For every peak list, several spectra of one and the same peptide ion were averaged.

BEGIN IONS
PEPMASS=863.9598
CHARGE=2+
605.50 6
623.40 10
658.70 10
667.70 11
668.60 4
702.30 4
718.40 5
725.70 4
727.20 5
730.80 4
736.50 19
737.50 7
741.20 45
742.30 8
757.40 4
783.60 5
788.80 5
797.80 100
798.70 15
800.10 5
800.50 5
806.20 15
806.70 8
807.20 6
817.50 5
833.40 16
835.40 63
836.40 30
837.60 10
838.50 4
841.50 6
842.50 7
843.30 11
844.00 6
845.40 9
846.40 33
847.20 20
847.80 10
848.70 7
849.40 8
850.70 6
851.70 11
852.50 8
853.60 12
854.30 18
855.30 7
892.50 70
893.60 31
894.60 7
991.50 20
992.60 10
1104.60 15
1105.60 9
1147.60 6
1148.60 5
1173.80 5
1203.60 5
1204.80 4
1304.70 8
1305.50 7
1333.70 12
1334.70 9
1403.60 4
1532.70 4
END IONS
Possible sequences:
1. GHEVTVLRPSASVFLD, probability 99%
Molecular formula: C77H123N21O24 | Backbone bonds with an ion: 10 of 15 | Residues whose order the peaks leave open: G1-E3, P9-A11, S12-V13
Ions assigned: 835.40 [y8] | 991.50 [y9] | 1104.60 [y10] | 1203.60 [y11] | 1304.70 [y12] | 702.30 [y13 2+] | 623.40 [b6] | 736.50 [b7] | 892.50 [b8] | 1147.60 [b11] | 1333.70 [b13] | 741.20 [b14 2+] | 797.80 [b15 2+] | 817.50 [y8-H2O] | 718.40 [b7-H2O] | 737.50 [b7 isotope] | 836.40 [y8 isotope] | 893.60 [b8 isotope] | 992.60 [y9 isotope] | 1105.60 [y10 isotope] | 1148.60 [b11 isotope] | 1305.50 [y12 isotope] | 1334.70 [b13 isotope]

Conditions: Taxon: Rattus norvegicus. Dissociation method: CID. Fragments were measured at unit resolution, so match them within 0.5 m/z.